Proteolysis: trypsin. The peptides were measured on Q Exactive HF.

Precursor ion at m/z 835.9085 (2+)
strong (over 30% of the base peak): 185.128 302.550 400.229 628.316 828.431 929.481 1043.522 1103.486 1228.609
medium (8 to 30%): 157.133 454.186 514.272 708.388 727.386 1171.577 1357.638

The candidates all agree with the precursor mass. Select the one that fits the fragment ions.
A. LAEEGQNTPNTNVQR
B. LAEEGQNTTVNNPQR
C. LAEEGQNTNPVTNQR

B, that is, LAEEGQNTTVNNPQR. The b and y ion matches total 7 for A, 11 for B and 7 for C.

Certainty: 0.99
Assignments: y3 +PQR = 400.229, y4 +N = 514.272, y5 +N = 628.316, y6 +V = 727.386, y7 +T = 828.431, y8 +T = 929.481, y9 +N = 1043.522, y10 +Q = 1171.577, y11 +G = 1228.609, y12 +E = 1357.638, b2 +LA = 185.128, a2 = 157.133